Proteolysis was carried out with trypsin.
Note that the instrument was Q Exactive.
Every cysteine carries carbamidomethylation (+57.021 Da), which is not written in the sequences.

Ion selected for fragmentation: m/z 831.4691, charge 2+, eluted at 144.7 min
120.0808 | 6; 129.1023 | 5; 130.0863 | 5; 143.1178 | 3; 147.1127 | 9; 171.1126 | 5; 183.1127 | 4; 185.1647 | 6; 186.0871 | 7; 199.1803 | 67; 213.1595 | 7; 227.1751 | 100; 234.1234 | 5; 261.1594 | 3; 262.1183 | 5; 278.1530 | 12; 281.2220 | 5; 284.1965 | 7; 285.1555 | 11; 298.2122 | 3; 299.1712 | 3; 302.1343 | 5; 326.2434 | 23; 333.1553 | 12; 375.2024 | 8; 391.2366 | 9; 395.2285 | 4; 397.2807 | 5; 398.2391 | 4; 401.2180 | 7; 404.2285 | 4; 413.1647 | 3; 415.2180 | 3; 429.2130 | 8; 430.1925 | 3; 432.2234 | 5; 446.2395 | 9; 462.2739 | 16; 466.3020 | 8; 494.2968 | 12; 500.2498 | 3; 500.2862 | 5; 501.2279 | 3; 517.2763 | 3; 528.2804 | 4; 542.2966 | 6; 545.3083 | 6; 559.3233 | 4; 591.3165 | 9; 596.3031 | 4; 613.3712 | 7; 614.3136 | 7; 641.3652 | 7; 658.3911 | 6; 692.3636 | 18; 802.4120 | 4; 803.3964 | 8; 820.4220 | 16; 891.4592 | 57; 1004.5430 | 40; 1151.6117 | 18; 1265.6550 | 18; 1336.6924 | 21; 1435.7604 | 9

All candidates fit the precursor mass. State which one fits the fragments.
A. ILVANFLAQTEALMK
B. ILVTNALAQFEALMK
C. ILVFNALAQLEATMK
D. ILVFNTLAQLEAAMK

A.

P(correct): 0.99
Annotation:
147.1127: y1
278.1530: y2
391.2366: y3
462.2739: y4
591.3165: y5
692.3636: y6
820.4220: y7
891.4592: y8
1004.5430: y9
1151.6117: y10
1265.6550: y11
1336.6924: y12
1435.7604: y13
227.1751: b2
326.2434: b3
397.2807: b4
658.3911: b6
129.1023: y1-H2O
130.0863: y1-NH3
802.4120: y7-H2O
803.3964: y7-NH3
494.2968: b5-NH3
641.3652: b6-NH3
199.1803: a2
143.1178: internal VA-CO
171.1126: internal VA
185.1647: internal LV-CO
186.0871: internal AN
213.1595: internal LV
234.1234: internal NF-CO
261.1594: internal FL
262.1183: internal NF
284.1965: internal LVA
285.1555: internal VAN
302.1343: internal TEA
333.1553: internal ANF
375.2024: internal NFL
398.2391: internal LVAN
415.2180: internal TEAL
430.1925: internal AQTE
432.2234: internal VANF
446.2395: internal ANFL
120.0808: immonium F